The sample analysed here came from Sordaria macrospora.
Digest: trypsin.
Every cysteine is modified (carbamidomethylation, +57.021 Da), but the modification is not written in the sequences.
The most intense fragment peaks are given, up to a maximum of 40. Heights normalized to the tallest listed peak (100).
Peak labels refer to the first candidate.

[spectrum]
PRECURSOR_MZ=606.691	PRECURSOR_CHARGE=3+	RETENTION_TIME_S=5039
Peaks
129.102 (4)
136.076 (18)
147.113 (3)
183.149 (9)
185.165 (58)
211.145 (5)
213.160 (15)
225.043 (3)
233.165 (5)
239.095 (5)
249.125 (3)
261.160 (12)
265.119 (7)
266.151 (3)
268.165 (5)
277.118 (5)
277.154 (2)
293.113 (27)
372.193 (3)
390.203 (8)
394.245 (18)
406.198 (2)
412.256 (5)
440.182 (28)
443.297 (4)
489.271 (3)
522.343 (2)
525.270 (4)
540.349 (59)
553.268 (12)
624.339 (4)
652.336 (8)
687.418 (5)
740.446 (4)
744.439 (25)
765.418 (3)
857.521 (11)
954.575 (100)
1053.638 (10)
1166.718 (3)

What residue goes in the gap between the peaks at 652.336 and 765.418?
With a residue mass of 113.084, leucine or isoleucine (L/I) matches the gap of 113.082.

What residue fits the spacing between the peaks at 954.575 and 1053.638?
With a residue mass of 99.068, valine (V) matches the gap of 99.063.

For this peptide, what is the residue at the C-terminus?
Lysine [K].

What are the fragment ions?
129.102 [y1-H2O]; 136.076 [imm(Y)]; 147.113 [y1]; 183.149 [internal PL-CO]; 185.165 [a2]; 211.145 [internal PL]; 213.160 [b2]; 233.165 [internal FL-CO]; 249.125 [internal EF-CO]; 261.160 [internal FL]; 265.119 [internal YE-CO]; 266.151 [internal PPA]; 268.165 [internal PLG]; 277.118 [internal EF]; 277.154 [internal IY]; 293.113 [internal YE]; 372.193 [internal EFL-H2O]; 390.203 [internal EFL]; 394.245 [internal PPAK]; 406.198 [internal IYE]; 440.182 [internal YEF]; 443.297 [y4]; 489.271 [internal EFLV]; 540.349 [y5]; 553.268 [internal IYEF]; 624.339 [a5]; 652.336 [b5]; 687.418 [y6]; 744.439 [y7]; 765.418 [b6]; 857.521 [y8]; 954.575 [y9]; 1053.638 [y10]; 1166.718 [y11]

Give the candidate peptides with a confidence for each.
{"VIYEFLVPLGFPPAKK": "99%"}

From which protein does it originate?
Spo76 protein (SPO76, Q9UVY6), residues 584 to 599.

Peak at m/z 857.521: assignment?
m/z 857.521 is identified as y8, representing the last 8 residues (LGFPPAKK), charge 1+.

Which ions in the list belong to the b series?
b2, b5 and b6.

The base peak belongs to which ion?
m/z 954.575 is labelled y9, which refers to the last 9 residues (PLGFPPAKK), charge 1+.